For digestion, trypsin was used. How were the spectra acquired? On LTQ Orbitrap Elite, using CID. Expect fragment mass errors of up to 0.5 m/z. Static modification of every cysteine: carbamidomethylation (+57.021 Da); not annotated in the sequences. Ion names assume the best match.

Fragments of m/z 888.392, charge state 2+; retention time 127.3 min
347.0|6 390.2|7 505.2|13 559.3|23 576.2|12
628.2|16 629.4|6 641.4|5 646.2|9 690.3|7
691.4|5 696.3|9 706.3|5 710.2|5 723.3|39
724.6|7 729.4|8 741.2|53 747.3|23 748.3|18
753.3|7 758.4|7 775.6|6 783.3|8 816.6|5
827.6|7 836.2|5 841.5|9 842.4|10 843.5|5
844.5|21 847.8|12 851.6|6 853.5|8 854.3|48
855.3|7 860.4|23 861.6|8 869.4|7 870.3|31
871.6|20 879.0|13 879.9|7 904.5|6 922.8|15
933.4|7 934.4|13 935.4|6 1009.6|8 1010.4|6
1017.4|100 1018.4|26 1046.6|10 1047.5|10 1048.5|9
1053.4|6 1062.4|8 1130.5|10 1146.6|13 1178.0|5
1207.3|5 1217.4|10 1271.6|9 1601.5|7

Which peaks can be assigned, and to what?
390.2: y4
505.2: y5
559.3: b5
576.2: y6
628.2: b6-H2O
646.2: b6
706.3: y7-NH3
723.3: y7
741.2: b7-H2O
783.3: y14 2+
854.3: y8
855.3: y8 isotope
904.5: b8-H2O
1017.4: y9
1018.4: y9 isotope
1053.4: b9
1130.5: y10
1217.4: y11
1271.6: b11
1601.5: b15

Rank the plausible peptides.
(-17.03)-QVSFNSIYMM(+15.99)ADSGAR, probability 0.99

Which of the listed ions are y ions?
y4, y5, y6, y7, y8, y9, y10, y11 and y14.

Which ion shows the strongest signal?
For m/z 1017.4, the assignment is y9: the last 9 residues (YMMADSGAR), charge 1+.

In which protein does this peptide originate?
DNA-directed RNA polymerase subunit beta' (rpoC, P0A8T8), residues 716 to 731.